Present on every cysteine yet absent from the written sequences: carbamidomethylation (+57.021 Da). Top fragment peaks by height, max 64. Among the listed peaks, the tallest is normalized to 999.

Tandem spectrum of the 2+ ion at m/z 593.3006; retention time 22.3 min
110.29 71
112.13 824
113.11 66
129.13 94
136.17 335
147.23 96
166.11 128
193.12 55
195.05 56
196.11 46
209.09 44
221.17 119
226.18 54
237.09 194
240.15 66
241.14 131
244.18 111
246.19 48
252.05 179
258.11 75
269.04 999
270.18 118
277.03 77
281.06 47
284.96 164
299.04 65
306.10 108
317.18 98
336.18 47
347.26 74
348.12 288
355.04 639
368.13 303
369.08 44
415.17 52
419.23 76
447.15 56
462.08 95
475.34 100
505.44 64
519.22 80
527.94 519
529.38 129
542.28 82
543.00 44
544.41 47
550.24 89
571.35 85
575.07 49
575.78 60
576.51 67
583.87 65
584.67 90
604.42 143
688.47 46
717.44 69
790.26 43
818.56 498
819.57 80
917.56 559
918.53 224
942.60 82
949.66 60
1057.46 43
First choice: MHVTIEQAEK
Est. probability: 0.99
Elemental formula: C50H84N14O17S
Mass error: +0.6 ppm
Share of listed intensity explained: 44%
Backbone bonds with an ion: 8 of 9
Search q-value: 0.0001
Species: Methylorubrum extorquens
Observed mass: 1184.587 Da
Order taken from the database: A8-E9
Fragment matches: y1 (147.23), y3 (347.26), y4 (475.34), y5 (604.42), y6 (717.44), y7 (818.56), y8 (917.56), y9 2+ (527.94), b2 (269.04), b3 (368.13), y1-H2O (129.13), y2-H2O (258.11), a2 (241.14), prec-H2O 2+ (584.67), Imm-H (110.29), b3 13C (369.08), y7 13C (819.57), y8 13C (918.53)

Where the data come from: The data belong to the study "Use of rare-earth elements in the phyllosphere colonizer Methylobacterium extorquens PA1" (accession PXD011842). The sample was prepared from Methylorubrum extorquens PA1. Conditions of this sample: strain: PA1; material: bacterial cells. Digestion: trypsin. Acquired on Orbitrap Fusion with HCD. Fragment tolerance: 0.5 m/z.